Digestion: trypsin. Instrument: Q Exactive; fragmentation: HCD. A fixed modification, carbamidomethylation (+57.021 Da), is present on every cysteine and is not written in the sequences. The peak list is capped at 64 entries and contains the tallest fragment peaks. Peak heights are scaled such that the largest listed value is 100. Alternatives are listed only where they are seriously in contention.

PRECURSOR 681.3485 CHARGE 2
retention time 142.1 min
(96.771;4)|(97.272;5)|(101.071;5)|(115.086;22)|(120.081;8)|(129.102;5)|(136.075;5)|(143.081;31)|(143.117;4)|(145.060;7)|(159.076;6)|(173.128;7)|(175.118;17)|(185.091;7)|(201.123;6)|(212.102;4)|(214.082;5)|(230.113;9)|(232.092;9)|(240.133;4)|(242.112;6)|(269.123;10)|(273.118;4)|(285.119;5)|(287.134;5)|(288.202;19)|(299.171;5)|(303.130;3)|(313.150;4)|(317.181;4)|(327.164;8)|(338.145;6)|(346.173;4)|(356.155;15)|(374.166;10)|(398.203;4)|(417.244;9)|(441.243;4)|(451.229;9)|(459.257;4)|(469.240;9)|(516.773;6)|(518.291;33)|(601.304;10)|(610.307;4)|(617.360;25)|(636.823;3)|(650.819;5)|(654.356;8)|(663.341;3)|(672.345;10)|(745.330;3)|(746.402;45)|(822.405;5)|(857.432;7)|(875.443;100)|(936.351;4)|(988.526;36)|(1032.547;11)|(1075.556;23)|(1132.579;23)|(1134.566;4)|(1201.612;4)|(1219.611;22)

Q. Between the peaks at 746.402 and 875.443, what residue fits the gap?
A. The spacing of 129.041 matches glutamate (E), whose residue mass is 129.043.

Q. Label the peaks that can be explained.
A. {"y1 +R": 175.118, "y2 +L": 288.202, "y3 +E": 417.244, "y4 +T": 518.291, "y5 +V": 617.360, "y6 +E": 746.402, "y7 +E": 875.443, "y8 +I": 988.526, "y9 +S": 1075.556, "y10 +G": 1132.579, "y11 +S": 1219.611, "y11++": 610.307, "b2 +AA": 143.081, "b3 +S": 230.113, "b4 +G": 287.134, "b5 +S": 374.166, "b8 +IEE": 745.330, "y7-H2O": 857.432, "y11-H2O++": 601.304, "y12-H2O++": 636.823, "b3-H2O": 212.102, "b4-H2O": 269.123, "b5-H2O": 356.155, "b6-H2O": 469.240, "a2": 115.086, "a5": 346.173, "precursor-H2O++": 672.345, "int. SG": 145.060, "int. AS": 159.076, "int. SI-CO": 173.128, "int. SI": 201.123, "int. SGS-H2O": 214.082, "int. SGS": 232.092, "int. ASGS": 303.130}

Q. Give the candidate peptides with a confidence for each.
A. {"AASGSIEEVTELR": "99%"}

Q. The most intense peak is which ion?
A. The signal at m/z 875.443 corresponds to y7, namely the last 7 residues (EEVTELR), charge 1+.

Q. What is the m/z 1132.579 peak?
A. m/z 1132.579, ion y10, the last 10 residues (GSIEEVTELR), charge 1+.